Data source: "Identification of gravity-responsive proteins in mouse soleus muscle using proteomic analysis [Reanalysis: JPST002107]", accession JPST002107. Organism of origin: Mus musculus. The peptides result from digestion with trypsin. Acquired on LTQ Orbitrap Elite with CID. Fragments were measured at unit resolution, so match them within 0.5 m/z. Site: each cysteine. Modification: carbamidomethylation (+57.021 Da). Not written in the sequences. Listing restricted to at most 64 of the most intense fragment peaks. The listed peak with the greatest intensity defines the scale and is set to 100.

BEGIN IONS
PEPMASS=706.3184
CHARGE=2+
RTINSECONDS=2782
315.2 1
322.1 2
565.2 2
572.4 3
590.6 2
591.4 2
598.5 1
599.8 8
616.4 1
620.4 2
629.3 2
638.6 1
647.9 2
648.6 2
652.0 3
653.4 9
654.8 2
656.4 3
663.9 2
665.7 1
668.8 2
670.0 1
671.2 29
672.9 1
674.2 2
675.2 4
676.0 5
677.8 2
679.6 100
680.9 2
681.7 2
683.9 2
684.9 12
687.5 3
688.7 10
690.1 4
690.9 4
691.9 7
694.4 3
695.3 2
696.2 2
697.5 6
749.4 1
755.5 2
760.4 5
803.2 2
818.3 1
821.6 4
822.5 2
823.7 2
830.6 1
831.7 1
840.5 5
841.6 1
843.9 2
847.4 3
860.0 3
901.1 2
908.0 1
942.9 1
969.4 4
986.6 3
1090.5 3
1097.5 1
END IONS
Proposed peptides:
  [Carbamyl]-GITQEQM[Oxidation]NEFR	0.40
Observed mass: 1410.622 Da
Explained peaks: y4 = 565.2; b5 = 572.4; y9^2 = 599.8; y10^2 = 656.4; y5-18 = 694.4; prec-18^2 = 697.5; y6 = 840.5; y6 M+1 = 841.6; b7 = 847.4; y7 = 969.4; b9 = 1090.5